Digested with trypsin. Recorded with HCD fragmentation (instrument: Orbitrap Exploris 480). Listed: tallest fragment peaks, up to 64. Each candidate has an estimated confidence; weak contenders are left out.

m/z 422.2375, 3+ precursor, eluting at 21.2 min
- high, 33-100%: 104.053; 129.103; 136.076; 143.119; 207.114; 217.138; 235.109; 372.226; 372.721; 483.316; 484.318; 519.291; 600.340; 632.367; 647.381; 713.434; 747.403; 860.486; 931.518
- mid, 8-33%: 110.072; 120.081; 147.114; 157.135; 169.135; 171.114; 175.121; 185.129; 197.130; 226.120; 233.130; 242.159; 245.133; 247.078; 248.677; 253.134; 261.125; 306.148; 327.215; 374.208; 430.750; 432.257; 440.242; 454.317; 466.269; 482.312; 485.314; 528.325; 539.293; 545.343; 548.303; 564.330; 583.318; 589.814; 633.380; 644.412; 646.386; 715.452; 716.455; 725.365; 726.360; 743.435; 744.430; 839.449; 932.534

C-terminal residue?
Lysine, symbol K.

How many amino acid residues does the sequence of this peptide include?
Residue count: 11.

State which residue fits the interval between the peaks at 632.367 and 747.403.
The gap comes to 115.036. The residue that fits is aspartate (D), residue mass 115.027.

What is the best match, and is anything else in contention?
  VAYALDISERK (confident)

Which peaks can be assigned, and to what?
mz,ion
147.114,y(1)
432.257,y(3)
519.291,y(4)
632.367,y(5)
747.403,y(6)
374.208,y(6)²⁺
860.486,y(7)
430.750,y(7)²⁺
931.518,y(8)
466.269,y(8)²⁺
583.318,y(10)²⁺
171.114,b(2)
129.103,y(1)-H2O
539.293,y(9)-NH3²⁺
143.119,a(2)
306.148,internal-AYA
136.076,immonium Y
Apparently also in the isolation window: LGRVPEADMAVIREK (4+, m/z 421.74): b(3) 327.215, y(4) 545.343, y(5) 644.412, y(6) 715.452